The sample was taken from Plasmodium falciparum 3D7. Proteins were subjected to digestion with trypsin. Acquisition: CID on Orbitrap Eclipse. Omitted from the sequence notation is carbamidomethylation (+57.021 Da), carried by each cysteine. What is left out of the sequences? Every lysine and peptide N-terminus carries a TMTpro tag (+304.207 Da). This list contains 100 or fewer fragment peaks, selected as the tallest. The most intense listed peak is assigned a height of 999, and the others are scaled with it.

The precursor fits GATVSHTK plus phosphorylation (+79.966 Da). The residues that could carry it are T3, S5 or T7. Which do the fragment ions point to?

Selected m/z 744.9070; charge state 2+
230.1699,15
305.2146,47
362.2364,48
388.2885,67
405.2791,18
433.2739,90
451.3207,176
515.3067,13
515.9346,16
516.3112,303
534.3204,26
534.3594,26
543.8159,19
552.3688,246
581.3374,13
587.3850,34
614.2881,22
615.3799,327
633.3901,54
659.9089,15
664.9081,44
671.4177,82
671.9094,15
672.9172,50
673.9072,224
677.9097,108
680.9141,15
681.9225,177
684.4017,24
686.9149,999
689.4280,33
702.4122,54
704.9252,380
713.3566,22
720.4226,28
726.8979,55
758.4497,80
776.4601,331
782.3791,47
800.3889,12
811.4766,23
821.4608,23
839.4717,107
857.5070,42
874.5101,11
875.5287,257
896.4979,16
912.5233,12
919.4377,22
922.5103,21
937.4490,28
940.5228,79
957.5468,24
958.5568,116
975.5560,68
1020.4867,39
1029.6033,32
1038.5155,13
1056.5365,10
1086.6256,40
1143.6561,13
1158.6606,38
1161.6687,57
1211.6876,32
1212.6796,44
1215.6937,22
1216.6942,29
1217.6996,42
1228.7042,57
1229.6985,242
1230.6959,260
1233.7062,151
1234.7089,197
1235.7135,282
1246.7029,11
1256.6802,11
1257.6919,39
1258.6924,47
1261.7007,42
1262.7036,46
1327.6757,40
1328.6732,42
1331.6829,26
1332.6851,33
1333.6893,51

What is seen for b4 at 713.3566, y4 at 776.4601 and y5 at 875.5287 fits T3 and does not fit S5. Localization to T3 is in line with y2 at 552.3688, y4 at 776.4601 and y5 at 875.5287; localization to T7 is not. Assigned site T3: GAT(ph)VSHTK.

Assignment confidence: 99%
Peak identities: 776.4601 y4, 615.3799 b4-H3PO4, 516.3112 b3-H3PO4, 875.5287 y5, 552.3688 y2, 451.3207 y1, 958.5568 y6-H3PO4, 839.4717 b6-H3PO4, 433.2739 b2, 671.4177 y3-H2O, 758.4497 y4-H2O, 940.5228 b7-H3PO4, 702.4122 b5-H3PO4, 362.2364 b1, 782.3791 b5-H2O, 305.2146 whole tag, 1020.4867 b7-H2O, 689.4280 y3, 1029.6033 y7-H3PO4, 937.4490 b6, 534.3594 y2-H2O, 713.3566 b4, 614.2881 b3, 919.4377 b6-H2O, 405.2791 a2, 515.3067 y7-H3PO4^2, 800.3889 b5, 1056.5365 y6